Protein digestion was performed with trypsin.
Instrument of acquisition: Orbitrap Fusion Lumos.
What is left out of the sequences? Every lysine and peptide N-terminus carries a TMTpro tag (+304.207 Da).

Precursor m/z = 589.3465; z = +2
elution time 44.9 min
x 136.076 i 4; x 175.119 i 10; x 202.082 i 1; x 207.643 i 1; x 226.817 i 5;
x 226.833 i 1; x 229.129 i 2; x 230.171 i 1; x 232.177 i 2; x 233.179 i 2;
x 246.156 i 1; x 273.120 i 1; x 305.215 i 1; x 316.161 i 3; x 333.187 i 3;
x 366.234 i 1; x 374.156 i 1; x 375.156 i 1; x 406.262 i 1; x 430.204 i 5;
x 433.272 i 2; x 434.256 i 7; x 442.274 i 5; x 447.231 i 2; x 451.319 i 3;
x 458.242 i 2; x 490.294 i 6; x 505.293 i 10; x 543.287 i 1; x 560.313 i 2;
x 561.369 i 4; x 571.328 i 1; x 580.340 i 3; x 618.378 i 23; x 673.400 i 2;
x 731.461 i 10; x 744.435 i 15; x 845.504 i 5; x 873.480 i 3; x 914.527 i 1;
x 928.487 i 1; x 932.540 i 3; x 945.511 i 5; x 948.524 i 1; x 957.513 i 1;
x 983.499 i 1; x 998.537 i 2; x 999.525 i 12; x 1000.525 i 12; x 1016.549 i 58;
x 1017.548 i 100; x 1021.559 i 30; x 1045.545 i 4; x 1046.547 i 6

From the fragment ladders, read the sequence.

Converting the precursor at m/z 589.3465 (2+) to neutral mass gives 1176.678 Da.

y ions, from the C-terminus, starting at water plus a proton (19.018):
y1 175.119: +156.101 = R
y2 246.156: +71.037 = A
y3 333.187: +87.031 = S
y4 447.231: +114.044 = N
y5 560.313: +113.082 = L/I
y6 673.400: +113.087 = L/I
y7 744.435: +71.035 = A
Whole peptide (MH+) minus the last y ion: 433.25 = E with the terminal +304.21

Reading from the N-terminal end, the b series starts at a proton (1.007):
b1 434.256: +433.249 = E with the terminal +304.21
b2 505.293: +71.037 = A
b3 618.378: +113.085 = L/I
b4 731.461: +113.083 = L/I
b5 845.504: +114.043 = N
b6 932.540: +87.036 = S
Last b ion to MH+ minus water: 227.14 = possibly A + R, or L/I + N, or Q + V

The peptide EAIINSAR is the match, with a theoretical mass of 1176.679 Da. Note that the steps do not separate L from I.

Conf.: 99%
Ion assignments: y1 175.119, y2 246.156, y3 333.187, y4 447.231, y5 560.313, y6 673.400, y7 744.435, b1 434.256, b2 505.293, b3 618.378, b4 731.461, b5 845.504, b6 932.540, y2-NH3 229.129, y3-NH3 316.161, y4-NH3 430.204, y5-NH3 543.287, b6-H2O 914.527, a1 406.262, prec-H2O^2 580.340, int NSA 273.120, cleaved tag 305.215